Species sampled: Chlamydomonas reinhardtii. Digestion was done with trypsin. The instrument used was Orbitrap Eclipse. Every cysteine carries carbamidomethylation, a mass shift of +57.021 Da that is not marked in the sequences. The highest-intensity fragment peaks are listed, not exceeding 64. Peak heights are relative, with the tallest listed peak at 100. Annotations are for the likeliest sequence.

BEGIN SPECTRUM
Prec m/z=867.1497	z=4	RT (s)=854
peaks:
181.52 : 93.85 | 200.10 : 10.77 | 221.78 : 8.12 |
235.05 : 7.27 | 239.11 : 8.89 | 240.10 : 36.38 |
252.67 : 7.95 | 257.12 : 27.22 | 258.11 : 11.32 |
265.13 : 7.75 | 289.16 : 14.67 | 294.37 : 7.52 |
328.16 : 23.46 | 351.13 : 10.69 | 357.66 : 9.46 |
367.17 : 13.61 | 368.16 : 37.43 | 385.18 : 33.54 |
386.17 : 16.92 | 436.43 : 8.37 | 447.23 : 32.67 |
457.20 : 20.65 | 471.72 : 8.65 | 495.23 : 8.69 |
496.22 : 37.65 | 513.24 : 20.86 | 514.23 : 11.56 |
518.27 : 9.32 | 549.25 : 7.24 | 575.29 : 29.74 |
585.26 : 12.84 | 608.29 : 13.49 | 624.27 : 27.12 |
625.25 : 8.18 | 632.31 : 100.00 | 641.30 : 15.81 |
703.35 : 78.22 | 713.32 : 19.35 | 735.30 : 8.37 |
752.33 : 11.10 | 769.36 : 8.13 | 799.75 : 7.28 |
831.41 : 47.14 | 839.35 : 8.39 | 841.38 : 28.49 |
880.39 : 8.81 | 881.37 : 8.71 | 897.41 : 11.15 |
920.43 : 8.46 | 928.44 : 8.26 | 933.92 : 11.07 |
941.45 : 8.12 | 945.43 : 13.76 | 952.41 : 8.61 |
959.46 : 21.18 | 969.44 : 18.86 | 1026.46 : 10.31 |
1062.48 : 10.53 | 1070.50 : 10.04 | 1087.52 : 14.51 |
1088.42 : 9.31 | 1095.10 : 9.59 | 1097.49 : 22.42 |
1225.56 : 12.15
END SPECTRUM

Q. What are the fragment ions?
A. b2 at 200.10, internal-QE-H2O at 240.10, internal-QQ at 257.12, internal-QE at 258.11, y3 at 289.16, b3 at 328.16, internal-QQE-H2O at 368.16, internal-QQQ at 385.18, internal-QQE at 386.17, y5 at 447.23, b4 at 457.20, y11-NH3++ at 471.72, internal-QQQQ at 513.24, internal-QQEQ at 514.23, y6 at 518.27, y7 at 575.29, b5 at 585.26, y13++ at 608.29, y8 at 632.31, y9 at 703.35, b6 at 713.32, y10 at 831.41, b7 at 841.38, y18++ at 928.44, y11-H2O at 941.45, b8-NH3 at 952.41, y11 at 959.46, b8 at 969.44, y12-NH3 at 1070.50, y12 at 1087.52, b9 at 1097.49, b10 at 1225.56

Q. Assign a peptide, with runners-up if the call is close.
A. AQQEQQQQQQQEQQQQQQQQQQAGGAGTGGR
Assignment confidence: near certain
Lower-ranked matches: none in contention

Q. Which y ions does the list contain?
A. y3, y5, y6, y7, y8, y9, y10, y11, y12, y13 and y18.

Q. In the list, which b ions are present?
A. b2, b3, b4, b5, b6, b7, b8, b9 and b10.

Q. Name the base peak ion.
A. Identity of m/z 632.31: y8 - the last 8 residues (GGAGTGGR), charge 1+.

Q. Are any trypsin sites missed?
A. Zero.